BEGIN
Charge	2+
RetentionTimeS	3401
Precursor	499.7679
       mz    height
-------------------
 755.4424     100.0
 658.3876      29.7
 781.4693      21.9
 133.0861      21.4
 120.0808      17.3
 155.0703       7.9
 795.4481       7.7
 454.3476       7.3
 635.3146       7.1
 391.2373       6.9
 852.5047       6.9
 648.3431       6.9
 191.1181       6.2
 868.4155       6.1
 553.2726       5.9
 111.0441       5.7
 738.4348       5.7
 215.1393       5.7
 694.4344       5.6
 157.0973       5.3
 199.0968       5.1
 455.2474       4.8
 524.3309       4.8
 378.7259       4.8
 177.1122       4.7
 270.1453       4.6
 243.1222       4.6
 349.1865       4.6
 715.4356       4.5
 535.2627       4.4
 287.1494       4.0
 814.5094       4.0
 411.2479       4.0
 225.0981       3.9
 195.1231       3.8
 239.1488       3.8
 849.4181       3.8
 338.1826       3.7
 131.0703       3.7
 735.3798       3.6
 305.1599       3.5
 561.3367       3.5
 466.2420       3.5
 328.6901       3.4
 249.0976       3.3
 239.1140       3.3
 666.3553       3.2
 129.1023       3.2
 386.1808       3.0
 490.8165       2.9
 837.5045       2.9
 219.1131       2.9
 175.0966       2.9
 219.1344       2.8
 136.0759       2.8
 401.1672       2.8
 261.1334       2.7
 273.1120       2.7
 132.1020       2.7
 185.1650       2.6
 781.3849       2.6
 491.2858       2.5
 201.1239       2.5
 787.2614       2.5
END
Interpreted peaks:
132.1020 → y1
225.0981 → b2
338.1826 → b3
466.2420 → b4
535.2627 → b5-H2O
553.2726 → b5
648.3431 → b6-H2O
666.3553 → b6
735.3798 → b7-H2O
849.4181 → b8-H2O
Hits: {"SHLQSISNL": "strong, 90%"}
Mods: none; Formula: C42H71N13O15; Precursor mass error: +2.0 ppm; Intensity explained: 9%; Cleavages seen: 6 of 8; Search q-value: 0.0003; Protein's organism: Homo sapiens
Apparently also in the isolation window: FASGLIHRV (2+), giving b2 219.1131, y3 411.2479, y4 524.3309, y6 694.4344, y7 781.4693, y8 852.5047

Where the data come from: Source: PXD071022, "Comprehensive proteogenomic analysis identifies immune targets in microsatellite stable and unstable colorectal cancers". Sample species: Homo sapiens. Experimental condition: material: primary tumor tissue (colon); clinical group: colorectal adenocarcinoma; extract: HLA class I peptides (W6/32 immunoprecipitation). These are peptides measured without any protease digest. Spectrometer: Orbitrap Ascend.